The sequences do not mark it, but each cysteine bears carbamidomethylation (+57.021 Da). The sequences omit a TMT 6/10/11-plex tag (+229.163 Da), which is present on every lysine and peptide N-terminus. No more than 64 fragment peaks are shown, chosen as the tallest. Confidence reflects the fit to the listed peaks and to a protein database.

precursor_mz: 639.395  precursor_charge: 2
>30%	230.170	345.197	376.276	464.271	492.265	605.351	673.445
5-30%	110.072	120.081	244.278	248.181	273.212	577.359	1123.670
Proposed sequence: DFLPSLK, probability 0.95
Modified residues: only the fixed ones
Chemical formula: C55[13C]8H102N10[15N]2O15
Intensity explained: 86%
Identified fragments: 120.08 is imm F, 230.17 is intact tag, 345.20 is b(1), 376.28 is y(1), 464.27 is a(2), 492.27 is b(2), 577.36 is a(3), 605.35 is b(3), 673.45 is y(4)

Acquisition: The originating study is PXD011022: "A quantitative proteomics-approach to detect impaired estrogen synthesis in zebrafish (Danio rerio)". The origin of the sample is Danio rerio. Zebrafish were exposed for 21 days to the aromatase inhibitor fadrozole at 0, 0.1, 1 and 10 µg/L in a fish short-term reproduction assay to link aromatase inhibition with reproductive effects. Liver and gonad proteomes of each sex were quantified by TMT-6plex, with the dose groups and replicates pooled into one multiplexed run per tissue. Conditions of this sample: material: liver; time: 21 days exposure. Proteins were proteolysed with trypsin. Run on Q Exactive.